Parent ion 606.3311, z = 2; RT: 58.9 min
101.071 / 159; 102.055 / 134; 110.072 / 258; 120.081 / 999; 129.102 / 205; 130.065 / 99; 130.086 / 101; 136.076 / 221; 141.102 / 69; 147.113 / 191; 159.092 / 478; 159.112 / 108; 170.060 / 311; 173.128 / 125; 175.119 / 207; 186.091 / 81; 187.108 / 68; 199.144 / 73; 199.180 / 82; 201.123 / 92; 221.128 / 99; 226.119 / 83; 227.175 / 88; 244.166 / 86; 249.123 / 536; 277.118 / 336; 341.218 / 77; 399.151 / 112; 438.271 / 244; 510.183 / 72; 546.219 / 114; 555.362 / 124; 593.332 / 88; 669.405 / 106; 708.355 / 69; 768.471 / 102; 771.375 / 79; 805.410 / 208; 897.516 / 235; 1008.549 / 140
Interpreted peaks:
y1 +R: 175.12
y5: 555.36
y6 +N: 669.41
y7 +V: 768.47
y8 +E: 897.52
y9-NH3: 1008.55
immonium Q: 101.07
immonium E: 102.06
immonium W: 159.09
Likeliest peptide: WQEVNPGLLR [confident]
Modifications: none | Formula: C55H86N16O15 | Error: +1.5 ppm | Explained intensity: 24% | Cleavages seen: 5 of 9 | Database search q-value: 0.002 | Neutral mass: 1210.648 Da | Residues the ladder does not order: W1-Q2, P6-L9

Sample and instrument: Organism(s): Drosophila melanogaster. The proteins were cleaved with trypsin. The measurements used Q Exactive as the mass spectrometer and HCD for fragmentation.